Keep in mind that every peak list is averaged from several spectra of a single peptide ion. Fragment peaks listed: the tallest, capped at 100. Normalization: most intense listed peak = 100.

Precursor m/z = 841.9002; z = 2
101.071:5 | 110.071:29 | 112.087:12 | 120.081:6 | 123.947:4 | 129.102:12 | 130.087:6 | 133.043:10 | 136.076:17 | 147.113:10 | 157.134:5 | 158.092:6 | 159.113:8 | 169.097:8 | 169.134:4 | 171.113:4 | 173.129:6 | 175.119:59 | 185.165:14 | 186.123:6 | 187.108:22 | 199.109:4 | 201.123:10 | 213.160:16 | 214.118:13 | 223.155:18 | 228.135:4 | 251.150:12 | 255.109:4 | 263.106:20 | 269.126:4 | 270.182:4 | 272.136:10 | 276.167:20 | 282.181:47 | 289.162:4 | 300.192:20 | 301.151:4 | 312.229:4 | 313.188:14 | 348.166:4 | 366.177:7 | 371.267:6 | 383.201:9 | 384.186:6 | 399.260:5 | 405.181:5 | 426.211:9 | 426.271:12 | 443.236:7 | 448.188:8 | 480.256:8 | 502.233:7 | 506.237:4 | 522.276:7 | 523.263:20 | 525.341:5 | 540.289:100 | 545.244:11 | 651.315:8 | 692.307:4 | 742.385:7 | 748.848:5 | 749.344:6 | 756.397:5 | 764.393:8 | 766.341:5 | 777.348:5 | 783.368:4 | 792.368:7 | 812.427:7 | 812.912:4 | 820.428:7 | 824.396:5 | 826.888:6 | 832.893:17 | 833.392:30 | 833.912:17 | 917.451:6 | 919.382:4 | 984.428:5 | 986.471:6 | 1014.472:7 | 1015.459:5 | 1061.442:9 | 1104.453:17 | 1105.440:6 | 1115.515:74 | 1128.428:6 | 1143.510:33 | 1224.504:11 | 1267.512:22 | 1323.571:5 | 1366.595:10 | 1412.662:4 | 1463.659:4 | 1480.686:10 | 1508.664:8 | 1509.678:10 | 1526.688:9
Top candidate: VSLVYGQMNEPPGNR, carrying a sodium ion in place of a proton (+21.982 Da) at an undetermined site (confidence 99%)
Source protein: ATP synthase subunit beta (atpD, P0ABB4)
Protein positions: 203-217
Species: Escherichia coli
Peak assignments:
| m/z | ion |
|---|---|
| 101.071 | Imm-Q |
| 112.087 | Imm-R-NH3 |
| 136.076 | Imm-Y |
| 158.092 | y_1-NH3 |
| 159.113 | a_2 |
| 169.097 | b_2-H2O |
| 173.129 | internal-SL-CO |
| 175.119 | y_1 |
| 185.165 | internal-LV-CO |
| 187.108 | b_2 |
| 201.123 | internal-SL |
| 213.160 | internal-LV |
| 269.126 | internal-PGN |
| 272.136 | y_2-NH3 |
| 282.181 | b_3-H2O |
| 289.162 | y_2 |
| 300.192 | b_3 |
| 366.177 | internal-PPGN |
| 371.267 | a_4 |
| 399.260 | b_4 |
| 426.211 | y_4-NH3 |
| 443.236 | y_4 |
| 523.263 | y_5-NH3 |
| 540.289 | y_5 |
| 692.307 | y_12++ |
| 748.848 | y_13++ |
| 749.344 | y_13++ isotope |
| 783.368 | y_14-H2O++ |
| 792.368 | y_14++ |
| 832.893 | precursor-H2O++ |
| 833.392 | precursor-NH3++ |
| 1104.453 | y_10-NH3 |
| 1105.440 | y_10-NH3 isotope |
| 1115.515 | a_10 |
| 1143.510 | b_10 |
| 1267.512 | y_11-NH3 |

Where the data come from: organism=Escherichia coli. The peptide ions were fragmented by HCD.